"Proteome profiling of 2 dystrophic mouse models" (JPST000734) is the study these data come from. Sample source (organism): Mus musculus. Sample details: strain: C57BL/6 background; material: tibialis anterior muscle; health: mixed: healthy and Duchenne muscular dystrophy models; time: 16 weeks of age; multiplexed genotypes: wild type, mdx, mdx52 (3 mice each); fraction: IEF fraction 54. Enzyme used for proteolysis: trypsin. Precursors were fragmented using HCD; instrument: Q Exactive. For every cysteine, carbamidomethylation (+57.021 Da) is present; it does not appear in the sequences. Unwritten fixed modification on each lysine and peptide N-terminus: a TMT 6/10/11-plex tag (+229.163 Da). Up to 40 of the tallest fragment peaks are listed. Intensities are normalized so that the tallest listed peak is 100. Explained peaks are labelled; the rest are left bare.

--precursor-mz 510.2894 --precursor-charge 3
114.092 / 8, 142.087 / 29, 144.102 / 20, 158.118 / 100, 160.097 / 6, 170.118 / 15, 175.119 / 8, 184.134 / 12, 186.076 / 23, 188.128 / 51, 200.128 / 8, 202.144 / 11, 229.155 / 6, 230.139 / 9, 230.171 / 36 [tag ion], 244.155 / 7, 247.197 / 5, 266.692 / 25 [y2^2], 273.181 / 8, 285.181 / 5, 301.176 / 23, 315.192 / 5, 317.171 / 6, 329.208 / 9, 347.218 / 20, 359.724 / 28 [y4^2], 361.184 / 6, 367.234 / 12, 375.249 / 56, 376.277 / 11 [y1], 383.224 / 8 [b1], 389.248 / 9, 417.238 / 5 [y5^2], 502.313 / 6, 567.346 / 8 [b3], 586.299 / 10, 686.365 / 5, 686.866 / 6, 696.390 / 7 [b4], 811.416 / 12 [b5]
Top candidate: H(ox)IAEDADRK (confidence 0.70)